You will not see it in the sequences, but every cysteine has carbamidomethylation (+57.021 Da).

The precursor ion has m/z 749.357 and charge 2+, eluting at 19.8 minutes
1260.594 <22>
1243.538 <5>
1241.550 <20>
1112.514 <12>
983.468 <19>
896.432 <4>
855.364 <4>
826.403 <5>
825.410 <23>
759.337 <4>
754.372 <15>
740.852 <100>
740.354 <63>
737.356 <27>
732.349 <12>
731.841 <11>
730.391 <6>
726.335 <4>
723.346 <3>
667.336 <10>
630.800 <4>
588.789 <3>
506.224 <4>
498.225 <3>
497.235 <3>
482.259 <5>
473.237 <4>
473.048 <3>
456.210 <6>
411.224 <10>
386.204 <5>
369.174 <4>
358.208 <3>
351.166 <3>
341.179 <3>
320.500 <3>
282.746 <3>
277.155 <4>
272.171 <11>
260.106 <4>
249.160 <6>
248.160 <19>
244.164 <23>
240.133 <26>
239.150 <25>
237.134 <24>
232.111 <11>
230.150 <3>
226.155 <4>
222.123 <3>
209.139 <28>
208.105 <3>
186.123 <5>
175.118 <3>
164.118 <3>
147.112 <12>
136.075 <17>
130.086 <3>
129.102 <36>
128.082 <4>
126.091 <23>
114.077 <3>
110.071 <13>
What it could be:
* QKEESAASGGAAYTK [90%]
Mods: none
Matched intensity: 63%
Cleavages seen: 11 of 14
Source protein: Thyroid hormone receptor-associated protein 3 (THRAP3, Q9Y2W1)
Fragment matches: 147.112 y1, 248.160 y2, 411.224 y3, 482.259 y4, 667.336 y7, 754.372 y8, 825.410 y9, 896.432 y10, 983.468 y11, 1112.514 y12, 1241.550 y13, 386.204 b3, 129.102 y1-H2O, 130.086 y1-NH3, 230.150 y2-H2O, 737.356 y8-NH3, 239.150 b2-H2O, 240.133 b2-NH3, 369.174 b3-NH3, 497.235 b4-H2O, 498.225 b4-NH3, 726.335 b7-H2O, 358.208 a3, 740.354 prec-H2O++, 740.852 prec-NH3++, 136.075 imm Y

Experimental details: The specimen is from Homo sapiens. Conditions of this sample: strain: K562; treatment: none (nuclear proteome); extract: nuclear extract, FASP digest; method: label-free, UPS2 spike-in. Fragmentation was carried out by HCD.